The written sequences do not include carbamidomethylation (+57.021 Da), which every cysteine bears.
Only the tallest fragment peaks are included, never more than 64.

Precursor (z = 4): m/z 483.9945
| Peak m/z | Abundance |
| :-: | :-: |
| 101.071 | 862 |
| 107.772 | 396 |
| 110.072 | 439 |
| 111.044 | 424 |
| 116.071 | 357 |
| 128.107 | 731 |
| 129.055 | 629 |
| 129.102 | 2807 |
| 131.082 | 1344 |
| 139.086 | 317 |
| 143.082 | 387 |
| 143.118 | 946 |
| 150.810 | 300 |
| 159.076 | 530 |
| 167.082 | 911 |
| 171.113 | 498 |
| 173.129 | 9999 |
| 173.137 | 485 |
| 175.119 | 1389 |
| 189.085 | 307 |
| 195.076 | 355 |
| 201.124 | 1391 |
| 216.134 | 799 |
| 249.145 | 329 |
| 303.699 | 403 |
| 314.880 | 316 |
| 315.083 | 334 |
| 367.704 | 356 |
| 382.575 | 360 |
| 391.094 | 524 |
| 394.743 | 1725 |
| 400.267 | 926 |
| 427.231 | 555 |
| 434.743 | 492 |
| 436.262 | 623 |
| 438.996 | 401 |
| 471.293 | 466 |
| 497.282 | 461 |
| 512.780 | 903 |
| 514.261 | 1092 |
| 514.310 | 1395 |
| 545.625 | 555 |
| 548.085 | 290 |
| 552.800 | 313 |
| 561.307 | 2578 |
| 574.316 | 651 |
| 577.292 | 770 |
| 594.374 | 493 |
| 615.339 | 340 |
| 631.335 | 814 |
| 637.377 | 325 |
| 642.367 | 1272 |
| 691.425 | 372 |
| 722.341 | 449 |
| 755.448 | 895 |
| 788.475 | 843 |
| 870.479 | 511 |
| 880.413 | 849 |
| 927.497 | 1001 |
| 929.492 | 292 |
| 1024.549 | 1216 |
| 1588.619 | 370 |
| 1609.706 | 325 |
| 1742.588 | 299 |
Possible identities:
1. SISASKAS(+79.97)PPGDLQNPKR	0.95
Molecular formula: C78H134N25O30P
Backbone bonds with an ion: 11 of 17
Protein match: DNA fragmentation factor subunit alpha (DFFA, O00273)
Location: 308-325
Protein's organism: Homo sapiens
Order not shown by the fragments: S1-I2, S3-K6, A7-S8, P16-K17
Labelled peaks: 173.129 (a2), 561.307 (y10++), 514.310 (y4), 201.124 (b2), 175.119 (y1), 131.082 (internal SA-CO), 642.367 (y5), 1024.549 (y9), 927.497 (y8), 400.267 (y3), 512.780 (y9++), 755.448 (y6), 101.071 (Imm-Q), 631.335 (y12-H3PO4++), 216.134 (internal SK), 574.316 (b6), 427.231 (y7-NH3++), 159.076 (internal SA), 870.479 (y7), 497.282 (y4-NH3), 249.145 (y4-NH3++)

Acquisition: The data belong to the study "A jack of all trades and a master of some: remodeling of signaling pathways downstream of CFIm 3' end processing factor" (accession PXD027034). This sample is of Homo sapiens origin. Sample conditions: material: cultured cells (cell line). Instrument: Q Exactive HF.